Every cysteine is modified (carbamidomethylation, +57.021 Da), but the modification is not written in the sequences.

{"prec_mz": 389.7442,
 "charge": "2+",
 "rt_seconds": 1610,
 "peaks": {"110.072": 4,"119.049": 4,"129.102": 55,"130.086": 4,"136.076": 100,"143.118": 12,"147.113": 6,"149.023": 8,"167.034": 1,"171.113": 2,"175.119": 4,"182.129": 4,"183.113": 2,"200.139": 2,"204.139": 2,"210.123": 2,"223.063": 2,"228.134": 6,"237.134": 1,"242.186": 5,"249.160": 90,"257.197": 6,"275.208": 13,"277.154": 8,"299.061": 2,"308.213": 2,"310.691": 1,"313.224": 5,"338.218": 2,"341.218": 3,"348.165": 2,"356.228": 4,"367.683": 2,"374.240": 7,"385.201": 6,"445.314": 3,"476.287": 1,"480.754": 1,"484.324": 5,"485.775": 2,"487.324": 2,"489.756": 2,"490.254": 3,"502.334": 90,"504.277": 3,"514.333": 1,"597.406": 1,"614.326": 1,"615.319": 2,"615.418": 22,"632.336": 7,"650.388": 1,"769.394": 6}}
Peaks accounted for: 147.113 is y1 +K | 275.208 is y2 +K | 445.314 is y4 +GI | 502.334 is y5 +G | 615.418 is y6 +L | 308.213 is y6 2+ | 277.154 is b2 +YL | 504.277 is b5 +GGI | 129.102 is y1-H2O | 130.086 is y1-NH3 | 257.197 is y2-H2O | 249.160 is a2 | 476.287 is a5 | 143.118 is int. LG-CO | 171.113 is int. LG | 228.134 is int. LGG | 242.186 is int. IK | 341.218 is int. LGGI | 356.228 is int. GGIK | 136.076 is imm Y
Proposed peptide: YLGGIKK
Certainty: 0.98
Other contenders: none
Mods: none; Elemental formula: C37H63N9O9; Monoisotopic mass: 777.4749 Da; Intensity explained: 82%; From protein: Probable ATP-dependent RNA helicase DDX23 (DDX23, Q9BUQ8); Organism: Homo sapiens

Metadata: The biological source of the sample is Homo sapiens. Digestion: trypsin. For these spectra the fragmentation method was HCD.